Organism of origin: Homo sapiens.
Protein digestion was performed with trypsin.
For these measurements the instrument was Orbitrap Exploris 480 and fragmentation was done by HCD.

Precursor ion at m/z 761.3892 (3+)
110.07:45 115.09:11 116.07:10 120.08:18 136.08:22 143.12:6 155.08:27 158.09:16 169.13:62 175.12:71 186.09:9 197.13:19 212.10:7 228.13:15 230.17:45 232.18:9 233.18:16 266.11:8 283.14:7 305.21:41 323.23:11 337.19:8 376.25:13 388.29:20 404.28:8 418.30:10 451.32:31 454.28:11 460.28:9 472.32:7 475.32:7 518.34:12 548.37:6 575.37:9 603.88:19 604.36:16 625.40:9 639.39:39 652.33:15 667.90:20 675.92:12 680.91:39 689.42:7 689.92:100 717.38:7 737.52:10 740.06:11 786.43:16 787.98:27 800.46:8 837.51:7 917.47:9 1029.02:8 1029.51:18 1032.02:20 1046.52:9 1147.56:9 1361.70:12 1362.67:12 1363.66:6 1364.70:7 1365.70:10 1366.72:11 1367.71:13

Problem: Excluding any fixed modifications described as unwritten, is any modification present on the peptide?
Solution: Yes. Mods: a TMTpro tag on the N-terminus and oxidation on M5.

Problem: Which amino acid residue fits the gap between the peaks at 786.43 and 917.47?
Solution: The step is 131.04; methionine (M) has residue mass 131.04 and matches it.

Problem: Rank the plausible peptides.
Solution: (tmtpro)-AVELM(ox)DRTEMPCQALVR [99%]

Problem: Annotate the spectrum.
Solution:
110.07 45 ?
115.09 11 ?
116.07 10 ?
120.08 18 ?
136.08 22 ?
143.12 6 ?
155.08 27 ?
158.09 16 y(1)-NH3
169.13 62 ?
175.12 71 y(1)
186.09 9 ?
197.13 19 ?
212.10 7 ?
228.13 15 ?
230.17 45 ?
232.18 9 ?
233.18 16 ?
266.11 8 ?
283.14 7 ?
305.21 41 cleaved tag
323.23 11 ?
337.19 8 ?
376.25 13 b(1)
388.29 20 ?
404.28 8 ?
418.30 10 ?
451.32 31 ?
454.28 11 ?
460.28 9 ?
472.32 7 ?
475.32 7 b(2)
518.34 12 ?
548.37 6 ?
575.37 9 ?
603.88 19 ?
604.36 16 b(3)
625.40 9 ?
639.39 39 ?
652.33 15 y(11)^2
667.90 20 ?
675.92 12 ?
680.91 39 ?
689.42 7 ?
689.92 100 ?
717.38 7 ?
737.52 10 ?
740.06 11 p-CH4SO^3
786.43 16 y(7)
787.98 27 ?
800.46 8 ?
837.51 7 ?
917.47 9 y(8)
1029.02 8 ?
1029.51 18 ?
1032.02 20 ?
1046.52 9 y(9)
1147.56 9 y(10)
1361.70 12 ?
1362.67 12 ?
1363.66 6 ?
1364.70 7 ?
1365.70 10 b(9)
1366.72 11 ?
1367.71 13 ?

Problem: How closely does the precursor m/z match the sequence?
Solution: Calc. m/z 761.3924, error -4.2 ppm.

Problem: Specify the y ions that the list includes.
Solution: y1, y7, y8, y9, y10 and y11.

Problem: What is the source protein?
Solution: Cytoskeleton-associated protein 5 (CKAP5, Q14008), residues 626 to 642.